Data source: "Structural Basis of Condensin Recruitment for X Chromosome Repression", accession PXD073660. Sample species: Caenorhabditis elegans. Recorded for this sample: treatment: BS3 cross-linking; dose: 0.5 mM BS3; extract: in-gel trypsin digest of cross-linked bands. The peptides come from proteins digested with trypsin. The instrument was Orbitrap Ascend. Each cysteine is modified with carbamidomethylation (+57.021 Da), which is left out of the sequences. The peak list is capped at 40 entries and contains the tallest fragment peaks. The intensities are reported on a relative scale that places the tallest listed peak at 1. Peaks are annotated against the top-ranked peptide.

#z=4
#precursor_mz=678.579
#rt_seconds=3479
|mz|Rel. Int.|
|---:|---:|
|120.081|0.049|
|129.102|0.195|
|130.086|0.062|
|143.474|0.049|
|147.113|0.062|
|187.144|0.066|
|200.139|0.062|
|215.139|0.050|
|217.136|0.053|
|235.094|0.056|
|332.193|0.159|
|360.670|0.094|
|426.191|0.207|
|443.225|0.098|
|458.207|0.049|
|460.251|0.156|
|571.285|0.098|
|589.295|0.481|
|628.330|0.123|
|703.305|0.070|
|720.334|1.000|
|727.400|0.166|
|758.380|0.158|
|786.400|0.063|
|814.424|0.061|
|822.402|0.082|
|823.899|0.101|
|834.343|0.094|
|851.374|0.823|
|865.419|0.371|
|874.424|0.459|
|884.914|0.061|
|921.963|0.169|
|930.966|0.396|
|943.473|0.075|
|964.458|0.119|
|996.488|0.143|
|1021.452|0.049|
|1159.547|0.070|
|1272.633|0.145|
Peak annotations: y1 +K at 147.11, y3 +GQ at 332.19, y4 +Q at 460.25, y5 +E at 589.30, y6 +M at 720.33, y6^2 at 360.67, y7 +M at 851.37, y7^2 at 426.19, y8 +I at 964.46, y15^2 at 884.91, b2 +AK at 200.14, b6 at 628.33, b7 +V at 727.40, b8 +S at 814.42, b9 +E at 943.47, b11 +SE at 1159.55, b12 +L at 1272.63, b14^2 +KD at 758.38, b15^2 +M at 823.90, b16^2 +T at 874.42, b17^2 +I at 930.97, b18^2 +M at 996.49, y1-H2O at 129.10, y1-NH3 at 130.09, y4-NH3 at 443.23, y5-H2O at 571.29, y6-NH3 at 703.31, y7-NH3 at 834.34, b16-H2O^2 at 865.42, b17-H2O^2 at 921.96, int TI-CO at 187.14, int TI at 215.14
Putative IDs:
1. AKAELDVSESELKDMTIMMEQGQK (99%)
PTMs: none
Calculated monoisotopic mass: 2710.2864 Da
Matched intensity: 93%
Source protein: Chromosome condensation protein dpy-27 (dpy-27, P48996)
Precursor neutral mass: 2710.287 Da